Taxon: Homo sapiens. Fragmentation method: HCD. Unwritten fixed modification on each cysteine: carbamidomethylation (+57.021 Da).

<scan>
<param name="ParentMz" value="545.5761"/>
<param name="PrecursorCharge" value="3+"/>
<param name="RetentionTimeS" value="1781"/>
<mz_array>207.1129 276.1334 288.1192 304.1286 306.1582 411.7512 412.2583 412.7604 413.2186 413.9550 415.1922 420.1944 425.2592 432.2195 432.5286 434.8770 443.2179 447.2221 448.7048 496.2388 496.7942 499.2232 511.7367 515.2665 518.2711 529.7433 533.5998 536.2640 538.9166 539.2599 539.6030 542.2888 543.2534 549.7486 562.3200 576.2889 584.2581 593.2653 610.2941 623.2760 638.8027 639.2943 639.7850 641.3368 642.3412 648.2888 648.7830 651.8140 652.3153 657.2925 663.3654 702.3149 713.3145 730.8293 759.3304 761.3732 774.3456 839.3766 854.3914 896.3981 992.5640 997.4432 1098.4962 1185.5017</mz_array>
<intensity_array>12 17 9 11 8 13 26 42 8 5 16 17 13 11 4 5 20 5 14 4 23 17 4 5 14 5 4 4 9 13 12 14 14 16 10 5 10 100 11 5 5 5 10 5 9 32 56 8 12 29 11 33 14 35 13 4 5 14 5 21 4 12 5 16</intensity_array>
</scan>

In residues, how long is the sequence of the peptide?
The peptide has 14 residues.

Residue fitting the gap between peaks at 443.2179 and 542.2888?
Peak-to-peak difference 99.0709; matches valine (V), residue mass 99.0684.

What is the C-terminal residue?
Arginine [R].

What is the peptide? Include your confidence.
SSFQSTTGHCVHMR
Match probability: 99%
Lower-ranked matches: none

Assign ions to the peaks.
int(FQ) = 276.13 | b3-H2O = 304.13 | y2 = 306.16 | y6(2+) = 420.19 | y3 = 443.22 | y7(2+) = 448.70 | y8(2+) = 499.22 | y4 = 542.29 | y9(2+) = 549.75 | y10-H2O(2+) = 584.26 | y10(2+) = 593.27 | y11-H2O(2+) = 648.29 | y11-NH3(2+) = 648.78 | y11(2+) = 657.29 | y5 = 702.31 | y12(2+) = 730.83 | y13(2+) = 774.35 | y6 = 839.38 | y7 = 896.40 | y8 = 997.44 | y9 = 1098.50